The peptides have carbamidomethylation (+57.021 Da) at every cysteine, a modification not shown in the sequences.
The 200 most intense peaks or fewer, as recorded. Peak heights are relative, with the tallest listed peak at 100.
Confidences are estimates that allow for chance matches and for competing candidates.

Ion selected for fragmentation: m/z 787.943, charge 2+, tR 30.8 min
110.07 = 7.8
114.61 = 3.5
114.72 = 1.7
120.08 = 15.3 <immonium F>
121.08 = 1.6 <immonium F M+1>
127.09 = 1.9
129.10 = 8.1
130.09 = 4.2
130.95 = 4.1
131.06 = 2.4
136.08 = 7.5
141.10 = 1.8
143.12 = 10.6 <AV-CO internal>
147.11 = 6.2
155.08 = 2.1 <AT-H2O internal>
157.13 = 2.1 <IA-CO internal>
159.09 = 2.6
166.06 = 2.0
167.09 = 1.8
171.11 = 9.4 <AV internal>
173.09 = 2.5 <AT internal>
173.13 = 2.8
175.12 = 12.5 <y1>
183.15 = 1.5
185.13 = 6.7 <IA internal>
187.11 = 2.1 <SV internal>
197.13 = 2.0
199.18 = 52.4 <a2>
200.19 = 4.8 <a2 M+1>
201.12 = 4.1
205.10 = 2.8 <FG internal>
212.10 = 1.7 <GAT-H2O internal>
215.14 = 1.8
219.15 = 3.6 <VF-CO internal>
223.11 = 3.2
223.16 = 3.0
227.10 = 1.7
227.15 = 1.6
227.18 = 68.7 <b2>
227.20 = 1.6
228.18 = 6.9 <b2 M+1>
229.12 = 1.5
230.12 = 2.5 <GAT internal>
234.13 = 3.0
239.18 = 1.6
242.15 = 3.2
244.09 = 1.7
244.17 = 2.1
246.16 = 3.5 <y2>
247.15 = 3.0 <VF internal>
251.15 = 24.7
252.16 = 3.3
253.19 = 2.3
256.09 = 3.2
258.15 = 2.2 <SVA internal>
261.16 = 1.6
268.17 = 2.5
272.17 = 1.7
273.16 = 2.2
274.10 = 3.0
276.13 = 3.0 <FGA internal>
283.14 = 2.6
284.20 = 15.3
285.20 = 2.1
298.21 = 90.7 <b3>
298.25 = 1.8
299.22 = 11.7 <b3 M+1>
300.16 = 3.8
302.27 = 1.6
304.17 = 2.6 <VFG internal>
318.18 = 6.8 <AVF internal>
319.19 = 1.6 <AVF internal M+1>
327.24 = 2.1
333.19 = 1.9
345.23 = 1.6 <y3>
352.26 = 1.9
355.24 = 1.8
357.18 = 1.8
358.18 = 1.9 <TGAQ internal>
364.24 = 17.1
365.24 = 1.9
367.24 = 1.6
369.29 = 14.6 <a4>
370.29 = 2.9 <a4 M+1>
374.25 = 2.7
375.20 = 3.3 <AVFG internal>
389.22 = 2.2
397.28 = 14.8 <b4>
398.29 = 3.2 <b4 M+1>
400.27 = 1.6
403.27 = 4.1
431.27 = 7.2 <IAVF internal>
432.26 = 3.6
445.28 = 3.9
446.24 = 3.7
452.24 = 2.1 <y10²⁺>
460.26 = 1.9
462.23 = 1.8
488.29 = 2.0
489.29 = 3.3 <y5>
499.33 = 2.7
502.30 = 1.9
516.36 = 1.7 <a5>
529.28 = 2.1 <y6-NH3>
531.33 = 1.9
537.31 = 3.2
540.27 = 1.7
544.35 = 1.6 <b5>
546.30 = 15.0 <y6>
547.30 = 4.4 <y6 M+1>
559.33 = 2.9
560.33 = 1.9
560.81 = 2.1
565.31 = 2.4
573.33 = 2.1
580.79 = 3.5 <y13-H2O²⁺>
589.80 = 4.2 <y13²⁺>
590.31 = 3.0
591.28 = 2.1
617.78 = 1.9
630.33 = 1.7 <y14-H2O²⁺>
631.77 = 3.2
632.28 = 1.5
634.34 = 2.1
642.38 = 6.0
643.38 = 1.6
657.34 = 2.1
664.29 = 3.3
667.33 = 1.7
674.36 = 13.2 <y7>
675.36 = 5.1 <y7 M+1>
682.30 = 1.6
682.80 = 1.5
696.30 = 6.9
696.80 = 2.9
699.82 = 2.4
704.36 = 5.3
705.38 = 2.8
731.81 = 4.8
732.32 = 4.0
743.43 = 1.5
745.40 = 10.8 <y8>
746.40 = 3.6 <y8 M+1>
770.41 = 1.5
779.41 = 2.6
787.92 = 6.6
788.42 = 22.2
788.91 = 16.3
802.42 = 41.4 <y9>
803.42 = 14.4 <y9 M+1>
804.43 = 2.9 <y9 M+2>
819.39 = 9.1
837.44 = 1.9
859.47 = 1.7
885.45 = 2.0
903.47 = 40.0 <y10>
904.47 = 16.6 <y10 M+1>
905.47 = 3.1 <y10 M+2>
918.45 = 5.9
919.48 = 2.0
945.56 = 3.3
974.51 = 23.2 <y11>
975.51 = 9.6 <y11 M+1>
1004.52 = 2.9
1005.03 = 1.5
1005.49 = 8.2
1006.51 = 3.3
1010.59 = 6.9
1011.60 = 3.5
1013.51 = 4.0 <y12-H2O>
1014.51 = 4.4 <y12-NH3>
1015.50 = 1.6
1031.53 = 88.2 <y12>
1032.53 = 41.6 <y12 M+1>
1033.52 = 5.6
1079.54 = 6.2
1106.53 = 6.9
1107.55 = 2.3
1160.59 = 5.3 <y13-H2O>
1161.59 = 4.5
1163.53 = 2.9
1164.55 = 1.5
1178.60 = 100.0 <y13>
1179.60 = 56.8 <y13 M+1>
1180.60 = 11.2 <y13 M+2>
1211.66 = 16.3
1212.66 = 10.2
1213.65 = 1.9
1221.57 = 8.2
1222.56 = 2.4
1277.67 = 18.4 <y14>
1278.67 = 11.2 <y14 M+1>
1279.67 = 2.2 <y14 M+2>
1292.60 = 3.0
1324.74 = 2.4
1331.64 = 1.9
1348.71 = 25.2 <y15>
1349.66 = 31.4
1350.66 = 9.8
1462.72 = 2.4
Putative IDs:
  IIAVFGATGAQGGSVAR - 0.99
PTMs: none | Formula: C69H115N21O21 | Monoisotopic mass: 1573.8576 Da | Share of listed intensity explained: 65% | Bond coverage: 14 of 16 | Protein: NmrA-like family domain-containing protein 1 (A0A9L0SLD8) | Residues: 76-92 | Taxon: Equus caballus | Order not shown by the fragments: G13-S14
Likely also present: ILGADTSVDLEETGR/2 at m/z 788.40, with 284.20 b3; 333.19 y3; 355.24 b4; 462.23 y4; 591.28 y5; 704.36 y6; 819.39 y7; 918.45 y8; 1005.49 y9; 1106.53 y10; 1221.57 y11; 1292.60 y12

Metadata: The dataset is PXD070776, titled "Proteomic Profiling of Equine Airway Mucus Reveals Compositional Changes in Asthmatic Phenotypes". The sample was prepared from Equus caballus. Alcian Blue precipitation of mucus from cell-free BALF, resolubilisation, dialysis, FASP with Lys-C/trypsin digestion, C18 StageTip desalting; nano-LC (PepMap C18, 50 cm) on Q Exactive HF, data-dependent top-15, label-free quantification. Sample details: material: airway mucus from bronchoalveolar lavage fluid; extract: Alcian Blue precipitated mucus pellet, FASP tryptic digest. Digestion was done with trypsin. Data were collected with HCD fragmentation on Q Exactive HF.